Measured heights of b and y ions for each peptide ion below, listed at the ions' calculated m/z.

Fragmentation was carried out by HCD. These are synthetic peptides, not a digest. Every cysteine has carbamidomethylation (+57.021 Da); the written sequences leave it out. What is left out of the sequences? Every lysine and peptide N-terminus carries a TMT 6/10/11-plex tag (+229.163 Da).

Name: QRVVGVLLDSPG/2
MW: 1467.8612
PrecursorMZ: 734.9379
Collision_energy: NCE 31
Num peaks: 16
173.092 53 y2
260.124 14 y3
434.782 5 b6 2+
491.324 12 b7 2+
514.330 1 b2
547.866 12 b8 2+
605.379 100 b9 2+
648.896 43 b10 2+
697.422 8 b11 2+
712.467 2 b4
769.488 1 b5
868.557 5 b6
981.641 5 b7
1094.725 4 b8
1209.752 14 b9
1296.784 9 b10

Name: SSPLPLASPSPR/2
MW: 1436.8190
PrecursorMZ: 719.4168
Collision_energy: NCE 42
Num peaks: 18
175.119 31 y1
272.172 36 y2
317.202 88 b1
359.204 4 y3
404.234 84 b2
456.257 35 y4
501.287 9 b3
543.289 16 y5
614.371 100 b4
711.424 5 b5
727.410 5 y7
824.462 52 y8
895.545 15 b7
937.547 5 y9
982.577 9 b8
1034.599 32 y10
1121.631 12 y11
1166.662 1 b10

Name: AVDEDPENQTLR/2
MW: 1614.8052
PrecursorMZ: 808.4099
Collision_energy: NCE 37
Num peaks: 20
175.119 28 y1
288.203 5 y2
301.207 40 b1
389.251 4 y3
400.276 16 b2
515.303 40 b3
517.309 4 y4
631.352 16 y5
644.345 11 b4
759.372 80 b5
856.425 1 b6
857.448 100 y7
972.474 3 y8
985.468 6 b7
1099.510 3 b8
1101.517 7 y9
1216.544 4 y10
1227.569 1 b9
1315.612 3 y11
1441.701 2 b11

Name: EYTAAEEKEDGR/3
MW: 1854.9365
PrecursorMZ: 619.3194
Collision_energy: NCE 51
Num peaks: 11
175.119 35 y1
232.140 100 y2
347.167 11 y3
359.213 43 b1
522.276 22 b2
623.324 21 b3
694.361 16 b4
765.398 8 b5
833.468 2 y5
894.441 4 b6
1023.483 3 b7

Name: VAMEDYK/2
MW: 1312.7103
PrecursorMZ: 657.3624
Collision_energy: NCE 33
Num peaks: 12
329.239 67 b1
376.276 22 y1
400.276 36 b2
531.316 18 b3
539.339 100 y2
654.366 21 y3
660.359 19 b4
775.386 65 b5
783.409 15 y4
914.449 17 y5
938.449 7 b6
985.486 38 y6

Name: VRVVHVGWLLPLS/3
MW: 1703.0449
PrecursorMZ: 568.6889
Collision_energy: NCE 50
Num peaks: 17
106.050 3 y1
110.071 39 immonium H
219.134 12 y2
243.174 7 b2 2+
316.187 13 y3
329.239 5 b1
342.242 6 b4 2+
410.771 100 b5 2+
460.306 27 b6 2+
485.340 8 b2
488.816 93 b7 2+
581.856 17 b8 2+
584.408 4 b3
683.477 13 b4
820.535 19 b5
919.604 4 b6
976.625 9 b7

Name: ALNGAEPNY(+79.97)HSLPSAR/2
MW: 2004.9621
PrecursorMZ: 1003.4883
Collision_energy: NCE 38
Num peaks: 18
175.119 44 y1
246.156 12 y2
301.207 100 b1
414.291 49 b2
430.241 83 y4
528.334 32 b3
543.325 22 y5
585.356 20 b4
611.274 8 y10 2+
630.357 24 y6
656.393 28 b5
732.330 13 b11 2+
767.416 18 y7
785.435 60 b6
1221.541 47 y10
1239.561 7 b9
1478.642 29 y13
1592.685 9 y14

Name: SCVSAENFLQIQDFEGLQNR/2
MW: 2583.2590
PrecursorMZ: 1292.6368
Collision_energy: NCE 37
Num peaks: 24
175.119 21 y1
289.162 8 y2
317.202 26 b1
417.220 9 y3
477.233 61 b2
530.305 5 y4
576.301 36 b3
587.326 54 y5
663.333 42 b4
716.369 14 y6
734.370 24 b5
863.437 100 y7
977.456 33 b7
978.464 20 y8
1106.522 13 y9
1124.524 22 b8
1219.607 13 y10
1237.608 14 b9
1347.665 8 y11
1365.667 10 b10
1460.749 6 y12
1478.751 3 b11
1607.818 2 y13
1721.861 4 y14

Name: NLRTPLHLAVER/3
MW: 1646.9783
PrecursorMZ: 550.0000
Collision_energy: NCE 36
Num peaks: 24
175.119 100 y1
304.162 4 y2
307.203 23 b3 2+
344.213 7 b1
357.727 9 b4 2+
362.709 19 y6 2+
403.230 7 y3
457.297 7 b2
462.795 14 b6 2+
467.777 6 y8 2+
474.267 29 y4
531.325 64 b7 2+
587.351 44 y5
587.867 29 b8 2+
613.398 17 b3
623.385 50 b9 2+
652.893 6 y11 2+
672.919 19 b10 2+
724.410 46 y6
737.441 34 b11 2+
837.494 7 y7
924.583 9 b6
934.547 30 y8
1035.595 10 y9

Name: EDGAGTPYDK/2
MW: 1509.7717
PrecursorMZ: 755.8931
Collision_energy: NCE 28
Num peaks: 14
376.276 100 y1
474.240 15 b2
491.303 6 y2
531.261 6 b3
602.298 10 b4
659.320 7 b5
751.419 40 y4
760.367 34 b6
852.466 4 y5
909.488 9 y6
980.525 3 y7
1020.484 5 b8
1037.547 13 y8
1135.510 46 b9

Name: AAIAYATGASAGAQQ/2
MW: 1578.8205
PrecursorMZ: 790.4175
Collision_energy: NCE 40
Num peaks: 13
147.076 25 y1
275.135 4 y2
301.207 20 b1
372.244 50 b2
485.328 56 b3
556.366 100 b4
719.429 59 b5
790.466 40 b6
891.514 11 b7
948.535 8 b8
1019.572 5 b9
1106.604 4 b10
1234.663 2 b12

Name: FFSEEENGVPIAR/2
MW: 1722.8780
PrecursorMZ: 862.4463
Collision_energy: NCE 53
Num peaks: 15
175.119 100 y1
246.156 19 y2
359.240 2 y3
377.239 81 b1
456.293 21 y4
524.307 30 b2
555.361 2 y5
611.339 20 b3
726.426 3 y7
740.382 22 b4
855.468 1 y8
869.424 16 b5
998.467 5 b6
1112.510 2 b7
1169.531 2 b8

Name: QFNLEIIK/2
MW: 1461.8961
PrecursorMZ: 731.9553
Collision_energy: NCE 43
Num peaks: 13
358.229 100 b1
376.276 77 y1
489.360 34 y2
505.297 21 b2
602.444 19 y3
619.340 39 b3
731.486 10 y4
844.570 4 y5
861.467 38 b5
958.613 3 y6
974.551 10 b6
1087.635 3 b7
1105.682 3 y7